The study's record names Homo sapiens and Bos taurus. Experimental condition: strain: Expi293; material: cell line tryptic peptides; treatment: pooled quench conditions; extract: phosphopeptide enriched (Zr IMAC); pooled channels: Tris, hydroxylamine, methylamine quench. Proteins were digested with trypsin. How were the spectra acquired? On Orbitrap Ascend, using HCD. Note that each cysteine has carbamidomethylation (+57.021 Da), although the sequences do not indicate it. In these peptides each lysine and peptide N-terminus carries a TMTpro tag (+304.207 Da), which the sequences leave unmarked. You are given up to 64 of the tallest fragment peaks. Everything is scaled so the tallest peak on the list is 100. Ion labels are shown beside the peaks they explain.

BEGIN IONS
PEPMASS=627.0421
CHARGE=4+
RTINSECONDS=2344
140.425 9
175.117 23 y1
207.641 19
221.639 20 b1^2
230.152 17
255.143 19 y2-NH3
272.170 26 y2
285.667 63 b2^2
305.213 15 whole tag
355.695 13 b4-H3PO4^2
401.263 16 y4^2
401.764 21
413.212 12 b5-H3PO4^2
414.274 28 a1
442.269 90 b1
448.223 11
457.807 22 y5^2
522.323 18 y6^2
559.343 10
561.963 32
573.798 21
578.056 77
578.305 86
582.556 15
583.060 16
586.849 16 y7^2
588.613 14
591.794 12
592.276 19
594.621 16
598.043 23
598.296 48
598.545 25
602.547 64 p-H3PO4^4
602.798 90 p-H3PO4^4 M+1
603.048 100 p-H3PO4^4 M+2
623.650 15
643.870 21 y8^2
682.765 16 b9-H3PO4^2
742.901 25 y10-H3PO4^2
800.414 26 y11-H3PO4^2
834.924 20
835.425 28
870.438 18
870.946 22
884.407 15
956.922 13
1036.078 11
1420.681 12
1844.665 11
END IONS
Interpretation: HQAS(+79.97)DS(+79.97)ENEELPKPR
Probability: 99%
Lower-ranked matches: none
Chemical formula: C87[13C]14H165N25[15N]4O40P2
Calculated monoisotopic mass: 2504.1595 Da
Error: -8.1 ppm
Matched intensity: 52%
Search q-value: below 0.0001
Residues the ladder does not order: A3-E7, P12-K13